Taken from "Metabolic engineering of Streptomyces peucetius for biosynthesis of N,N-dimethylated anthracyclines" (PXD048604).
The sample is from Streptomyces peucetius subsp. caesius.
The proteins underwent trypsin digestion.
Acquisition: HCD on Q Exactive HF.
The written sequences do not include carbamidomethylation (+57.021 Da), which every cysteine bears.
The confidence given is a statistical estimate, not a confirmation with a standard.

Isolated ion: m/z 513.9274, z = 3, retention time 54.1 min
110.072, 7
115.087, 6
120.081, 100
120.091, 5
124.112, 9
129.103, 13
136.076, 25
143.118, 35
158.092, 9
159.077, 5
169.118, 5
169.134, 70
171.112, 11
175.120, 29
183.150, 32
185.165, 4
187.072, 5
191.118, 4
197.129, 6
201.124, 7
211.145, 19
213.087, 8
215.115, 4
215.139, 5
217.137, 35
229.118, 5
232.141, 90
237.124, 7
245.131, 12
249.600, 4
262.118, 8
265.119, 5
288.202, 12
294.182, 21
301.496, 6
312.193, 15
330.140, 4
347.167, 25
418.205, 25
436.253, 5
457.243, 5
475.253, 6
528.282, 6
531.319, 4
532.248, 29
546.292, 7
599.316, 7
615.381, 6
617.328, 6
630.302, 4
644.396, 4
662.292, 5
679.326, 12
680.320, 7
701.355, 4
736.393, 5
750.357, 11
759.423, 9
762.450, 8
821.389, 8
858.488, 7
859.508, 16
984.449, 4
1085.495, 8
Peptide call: LMPLTYAAFNAN(+0.98)GR, probability 99%
Modifications: deamidation on N12
Elemental formula: C69H106N18O20S
Calculated monoisotopic mass: 1538.7551 Da
Mass error: +3.4 ppm
Share of listed intensity explained: 66%
Cleavages seen: 11 of 13
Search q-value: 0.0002
Protein match: Flavin-dependent thymidylate synthase (thyX, A0ABY6IF17)
Residues: 230-243
Neutral mass: 1538.760 Da
Residues whose order the peaks leave open: L1-M2, P3-L4
Peak annotations:
110.072, 7 unknown
115.087, 6 unknown
120.081, 100 F immonium
120.091, 5 unknown
124.112, 9 unknown
129.103, 13 unknown
136.076, 25 Y immonium
143.118, 35 unknown
158.092, 9 y1-NH3+
159.077, 5 internal AN(+0.98)-CO
169.118, 5 unknown
169.134, 70 unknown
171.112, 11 unknown
175.120, 29 y1+
183.150, 32 internal PL-CO
185.165, 4 unknown
187.072, 5 internal AN(+0.98)
191.118, 4 unknown
197.129, 6 internal LT-H2O
201.124, 7 unknown
211.145, 19 internal PL
213.087, 8 unknown
215.115, 4 y2-NH3+
215.139, 5 internal LT
217.137, 35 a2+
229.118, 5 unknown
232.141, 90 y2+
237.124, 7 internal TY-CO
245.131, 12 b2+
249.600, 4 unknown
262.118, 8 internal FN
265.119, 5 internal TY
288.202, 12 unknown
294.182, 21 internal PLT-H2O
301.496, 6 unknown
312.193, 15 internal PLT
330.140, 4 y3-NH3+
347.167, 25 y3+
418.205, 25 y4+
436.253, 5 unknown
457.243, 5 unknown
475.253, 6 internal PLTY
528.282, 6 unknown
531.319, 4 unknown
532.248, 29 y5+
546.292, 7 internal PLTYA
599.316, 7 unknown
615.381, 6 unknown
617.328, 6 internal PLTYAA
630.302, 4 unknown
644.396, 4 unknown
662.292, 5 y6-NH3+
679.326, 12 y6+
680.320, 7 unknown
701.355, 4 unknown
736.393, 5 unknown
750.357, 11 y7+
759.423, 9 unknown
762.450, 8 unknown
821.389, 8 y8+
858.488, 7 unknown
859.508, 16 unknown
984.449, 4 y9+
1085.495, 8 y10+